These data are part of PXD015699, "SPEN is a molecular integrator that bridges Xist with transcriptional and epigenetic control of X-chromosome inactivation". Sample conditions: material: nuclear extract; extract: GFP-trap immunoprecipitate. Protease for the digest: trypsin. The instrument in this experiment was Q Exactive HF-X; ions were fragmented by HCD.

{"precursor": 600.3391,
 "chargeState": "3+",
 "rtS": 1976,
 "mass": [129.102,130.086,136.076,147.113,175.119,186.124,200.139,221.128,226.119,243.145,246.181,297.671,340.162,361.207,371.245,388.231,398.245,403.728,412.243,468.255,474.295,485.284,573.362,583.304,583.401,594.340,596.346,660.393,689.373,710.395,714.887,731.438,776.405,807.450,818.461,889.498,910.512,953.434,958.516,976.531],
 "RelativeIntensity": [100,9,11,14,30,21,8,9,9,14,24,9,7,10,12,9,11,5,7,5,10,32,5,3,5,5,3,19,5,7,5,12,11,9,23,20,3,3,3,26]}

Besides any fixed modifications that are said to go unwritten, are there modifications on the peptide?
Nope.

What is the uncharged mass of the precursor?
Computed: 1797.995 Da. Method: (m/z − 1.00728) × 3.

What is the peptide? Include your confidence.
1. GKGKPQNLSASASVLDVK (confidence 99%)

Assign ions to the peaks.
129.10 is y1-H2O, 130.09 is y1-NH3, 147.11 is y1, 186.12 is b2, 226.12 is b3-NH3, 243.15 is b3, 246.18 is y2, 340.16 is int(PQN), 361.21 is y3, 403.73 is b8-NH3++, 412.24 is b8++, 468.26 is int(KPQN), 474.30 is y4, 573.36 is y5, 594.34 is p-H2O+++, 596.35 is b6, 660.39 is y6, 710.40 is b7, 714.89 is y14++, 807.45 is y16++, 818.46 is y8, 889.50 is y9, 910.51 is b9, 958.52 is y10-H2O, 976.53 is y10

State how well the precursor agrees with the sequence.
Referenced to the computed m/z of 600.3389, the error is +0.3 ppm.

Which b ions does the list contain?
b2, b3, b6, b7, b8 and b9.

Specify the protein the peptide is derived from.
Sal-like protein 4 (Sall4, Q8BX22), residues 360 to 377.